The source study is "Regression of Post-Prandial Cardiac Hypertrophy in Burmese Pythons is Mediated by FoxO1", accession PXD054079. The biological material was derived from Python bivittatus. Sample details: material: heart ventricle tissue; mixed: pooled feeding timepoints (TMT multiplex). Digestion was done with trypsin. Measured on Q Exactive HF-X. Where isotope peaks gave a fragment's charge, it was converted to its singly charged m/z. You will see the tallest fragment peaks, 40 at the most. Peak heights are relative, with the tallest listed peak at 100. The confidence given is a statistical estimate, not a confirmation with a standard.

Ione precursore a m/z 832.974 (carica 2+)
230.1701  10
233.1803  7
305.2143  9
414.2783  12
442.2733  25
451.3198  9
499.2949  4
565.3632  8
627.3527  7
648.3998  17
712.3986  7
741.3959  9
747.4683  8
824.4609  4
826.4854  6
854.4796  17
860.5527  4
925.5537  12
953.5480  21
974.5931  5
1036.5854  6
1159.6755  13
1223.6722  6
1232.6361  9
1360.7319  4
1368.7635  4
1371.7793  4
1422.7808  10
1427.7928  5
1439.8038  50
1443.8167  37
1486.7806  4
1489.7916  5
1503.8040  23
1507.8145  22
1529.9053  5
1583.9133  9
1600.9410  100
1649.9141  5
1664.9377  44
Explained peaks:
- whole tag, 305.2143
- a(1), 414.2783
- b(1), 442.2733
- y(1), 451.3198
- b(2), 499.2949
- y(2), 565.3632
- b(3), 627.3527
- y(3)-CH4SO, 648.3998
- y(3), 712.3986
- b(4), 741.3959
- y(4)-CH4SO, 747.4683
- precursor-NH3++, 824.4609
- a(5), 826.4854
- b(5), 854.4796
- y(5)-CH4SO, 860.5527
- a(6), 925.5537
- b(6), 953.5480
- y(6)-CH4SO, 974.5931
- b(7)-CH4SO, 1036.5854
- y(8)-CH4SO, 1159.6755
- y(8), 1223.6722
- precursor, 1664.9377
Proposed peptide: (tmtpro)-HGQNLVM(ox)NK(tmtpro) - confident
Calculated mass: 1663.9325 Da
Share of listed intensity explained: 45%
Protein: Glutathione synthetase (GSS, A0A9F5IWY5)
Protein positions: 435-443
Taxon: Python bivittatus
Measured neutral mass: 1663.933 Da
Residues whose order the peaks leave open: none